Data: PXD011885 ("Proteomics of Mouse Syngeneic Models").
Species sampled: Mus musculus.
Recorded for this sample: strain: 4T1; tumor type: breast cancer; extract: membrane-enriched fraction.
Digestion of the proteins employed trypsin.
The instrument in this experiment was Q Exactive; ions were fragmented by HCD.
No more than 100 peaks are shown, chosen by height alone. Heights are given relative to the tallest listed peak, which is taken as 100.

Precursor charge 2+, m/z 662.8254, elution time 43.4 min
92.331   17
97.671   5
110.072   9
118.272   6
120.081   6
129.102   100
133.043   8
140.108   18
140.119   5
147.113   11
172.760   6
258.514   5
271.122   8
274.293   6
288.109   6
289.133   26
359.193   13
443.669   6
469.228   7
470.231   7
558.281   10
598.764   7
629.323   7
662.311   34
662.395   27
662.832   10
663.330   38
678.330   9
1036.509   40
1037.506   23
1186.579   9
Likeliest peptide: KC[Carbamidomethyl]PFYAAQPDK
P(correct): 0.99
Other contenders: n/a
Modifications: carbamidomethylation on C2
Formula: C60H89N15O17S
Precursor error: +6.1 ppm
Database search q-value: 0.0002
Protein match: Heme oxygenase 2 (Hmox2, O70252)
Protein positions: 263-273
Protein's organism: Mus musculus
Precursor neutral mass: 1323.636 Da
Peak labels: 129.102 (y1-H2O) | 1036.509 (y9) | 289.133 (b2) | 1037.506 (y9 isotope) | 359.193 (y3) | 147.113 (y1) | 558.281 (y5) | 133.043 (immonium C(cam)) | 271.122 (b2-H2O) | 629.323 (y6) | 470.231 (y8 2+) | 598.764 (y10 2+) | 120.081 (immonium F)